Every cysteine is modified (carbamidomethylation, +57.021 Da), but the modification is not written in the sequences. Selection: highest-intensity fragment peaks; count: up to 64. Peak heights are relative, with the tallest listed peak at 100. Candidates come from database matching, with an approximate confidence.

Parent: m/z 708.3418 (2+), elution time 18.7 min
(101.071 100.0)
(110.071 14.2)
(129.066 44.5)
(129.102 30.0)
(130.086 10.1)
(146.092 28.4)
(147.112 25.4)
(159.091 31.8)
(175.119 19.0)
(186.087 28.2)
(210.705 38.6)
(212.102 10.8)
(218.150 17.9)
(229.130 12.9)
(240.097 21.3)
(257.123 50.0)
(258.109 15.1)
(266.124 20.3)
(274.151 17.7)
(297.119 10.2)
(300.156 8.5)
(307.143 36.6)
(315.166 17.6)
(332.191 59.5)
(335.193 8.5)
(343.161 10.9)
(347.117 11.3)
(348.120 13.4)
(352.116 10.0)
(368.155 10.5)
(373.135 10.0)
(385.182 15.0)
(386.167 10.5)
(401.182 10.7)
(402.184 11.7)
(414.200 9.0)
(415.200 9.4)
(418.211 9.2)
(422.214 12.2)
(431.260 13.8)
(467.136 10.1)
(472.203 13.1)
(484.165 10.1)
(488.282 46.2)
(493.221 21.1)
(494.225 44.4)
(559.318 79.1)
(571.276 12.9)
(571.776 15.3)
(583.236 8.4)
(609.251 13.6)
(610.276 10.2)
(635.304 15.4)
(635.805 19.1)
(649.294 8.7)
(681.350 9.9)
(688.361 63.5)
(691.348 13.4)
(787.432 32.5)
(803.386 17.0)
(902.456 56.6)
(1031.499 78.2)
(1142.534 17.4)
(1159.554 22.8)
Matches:
1) AGQQEDVEAGVNAK (near certain, 99%)
Formula: C57H94N18O24 | Theoretical neutral mass: 1414.6688 Da | Error: +0.1 ppm | Intensity explained: 66% | Source protein: Guanylate cyclase (LOC116296150, A0A6P8HXB2) | Position in protein: 675-688
Labelled peaks: y1 147.112, y2 218.150, y3 332.191, y4 431.260, y5 488.282, y6 559.318, y7 688.361, y8 787.432, y9 902.456, y10 1031.499, y11 1159.554, b2 129.066, b3 257.123, b4 385.182, y1-H2O 129.102, y1-NH3 130.086, y3-NH3 315.166, y11-NH3 1142.534, y11-H2O++ 571.276, y12-H2O++ 635.304, b3-NH3 240.097, b4-NH3 368.155, a2 101.071, a3 229.130, internal GQ 186.087, internal QE 258.109, internal VEA 300.156, internal QED 373.135, internal QQE 386.167, internal QEDV 472.203, y11-H2O++ 13C 571.776, y12-H2O++ 13C 635.805

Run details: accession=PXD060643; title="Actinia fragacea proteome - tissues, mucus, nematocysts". The biological source of the sample is Actinia fragacea. Sample conditions: material: nematocysts; extract: SDT buffer protein extract, trypsin digest. Protein digestion was performed with trypsin. The mass spectrometer used for acquisition was Q Exactive HF.